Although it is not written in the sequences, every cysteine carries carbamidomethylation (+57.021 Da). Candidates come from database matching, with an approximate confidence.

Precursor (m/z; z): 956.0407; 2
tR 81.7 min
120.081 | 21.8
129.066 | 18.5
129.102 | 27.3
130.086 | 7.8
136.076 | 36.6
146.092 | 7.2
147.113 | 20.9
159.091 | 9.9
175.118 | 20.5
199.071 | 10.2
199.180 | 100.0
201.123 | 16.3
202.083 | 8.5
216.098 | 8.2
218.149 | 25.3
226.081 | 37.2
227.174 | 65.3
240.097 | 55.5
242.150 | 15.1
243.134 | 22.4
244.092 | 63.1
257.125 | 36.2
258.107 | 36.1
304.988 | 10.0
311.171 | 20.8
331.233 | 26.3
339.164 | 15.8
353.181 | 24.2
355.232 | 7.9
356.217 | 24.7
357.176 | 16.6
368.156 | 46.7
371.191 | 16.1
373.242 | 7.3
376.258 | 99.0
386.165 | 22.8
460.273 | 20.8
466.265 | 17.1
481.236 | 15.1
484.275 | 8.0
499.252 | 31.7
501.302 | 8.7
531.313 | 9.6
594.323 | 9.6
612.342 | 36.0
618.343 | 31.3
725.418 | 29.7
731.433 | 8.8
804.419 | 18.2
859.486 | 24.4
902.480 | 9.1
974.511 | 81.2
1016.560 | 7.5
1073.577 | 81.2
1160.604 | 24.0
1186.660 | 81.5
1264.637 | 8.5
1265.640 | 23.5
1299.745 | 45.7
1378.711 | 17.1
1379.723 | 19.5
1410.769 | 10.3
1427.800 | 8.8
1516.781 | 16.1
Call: IIEQQLLVDQLSAELAK
Confidence: very strong, 99%
Other possibilities: nothing close
Chemical formula: C85H147N21O28
Monoisotopic mass: 1910.0724 Da
Explained intensity: 71%
Bonds covered: 15 of 16
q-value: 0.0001
Protein match: Kinesin-like protein KIF27 (Kif27, Q7M6Z4)
Taxon: Mus musculus
Marked peaks: y1 = 147.113, y2 = 218.149, y3 = 331.233, y4 = 460.273, y5 = 531.313, y6 = 618.343, y7 = 731.433, y8 = 859.486, y9 = 974.511, y10 = 1073.577, y11 = 1186.660, y12 = 1299.745, y13 = 1427.800, b2 = 227.174, b3 = 356.217, b4 = 484.275, b5 = 612.342, b6 = 725.418, y1-H2O = 129.102, y1-NH3 = 130.086, y2-NH3 = 201.123, y13-NH3 = 1410.769, b4-H2O = 466.265, b5-H2O = 594.323, a2 = 199.180, DQ-CO internal = 216.098, EQ-H2O internal = 240.097, QL internal = 242.150, IE internal = 243.134, DQ internal = 244.092, QQ internal = 257.125, EQ internal = 258.107, IEQ-H2O internal = 353.181, QLL internal = 355.232, DQL internal = 357.176, EQQ-H2O internal = 368.156, IEQ internal = 371.191, EQQ internal = 386.165, IEQQ internal = 499.252

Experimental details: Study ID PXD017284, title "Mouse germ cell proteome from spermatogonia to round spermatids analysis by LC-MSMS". The sample under study is from Mus musculus. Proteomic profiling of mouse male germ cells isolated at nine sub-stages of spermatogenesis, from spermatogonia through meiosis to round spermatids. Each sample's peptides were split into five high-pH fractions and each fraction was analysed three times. Sample details: material: male germ cells; fraction: fraction 3. The peptides result from digestion with trypsin. Measured on Q Exactive HF (HCD).